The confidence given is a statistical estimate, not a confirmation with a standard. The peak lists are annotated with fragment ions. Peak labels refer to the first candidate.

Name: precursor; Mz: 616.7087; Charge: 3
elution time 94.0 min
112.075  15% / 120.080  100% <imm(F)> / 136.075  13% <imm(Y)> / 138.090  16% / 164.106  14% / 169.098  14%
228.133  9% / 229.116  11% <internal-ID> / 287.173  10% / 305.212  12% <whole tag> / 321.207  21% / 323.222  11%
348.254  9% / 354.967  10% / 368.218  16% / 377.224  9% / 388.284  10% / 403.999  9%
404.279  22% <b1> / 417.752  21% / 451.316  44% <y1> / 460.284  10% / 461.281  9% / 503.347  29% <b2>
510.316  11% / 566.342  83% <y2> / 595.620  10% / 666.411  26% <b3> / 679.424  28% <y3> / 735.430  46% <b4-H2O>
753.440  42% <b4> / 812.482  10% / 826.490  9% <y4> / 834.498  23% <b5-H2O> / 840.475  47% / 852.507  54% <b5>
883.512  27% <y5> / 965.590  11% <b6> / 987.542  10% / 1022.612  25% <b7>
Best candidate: (+304.21)-VVYSVIGFIDK(+304.21)
Probability correct: 0.99
Alternatives: none in contention
Elemental formula: C76[13C]14H144N14[15N]4O22
Theoretical neutral mass: 1847.1054 Da
Error: -0.6 ppm
Matched intensity: 67%
Backbone bonds with an ion: 10 of 10
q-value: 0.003
Protein's organism: Homo sapiens
Neutral mass: 1847.104 Da
Termini: one end was not made by the enzyme

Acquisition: The sample under study is from Homo sapiens. The study asks how MEK inhibition changes the repertoire of MHC-I-presented peptides in NRAS or BRAF mutant melanoma cell lines. Quantitative immunopeptidomics, with ubiquitination and protein expression profiling, compared MEK inhibitor-treated cells with controls to find upregulated tumor antigens that can then be targeted with pMHC-specific T cell engagers and antibody drug conjugates. Sample conditions: strain: SK-MEL-28; material: melanoma cells. Proteolysis: trypsin. Acquired on Orbitrap Exploris 480 with HCD.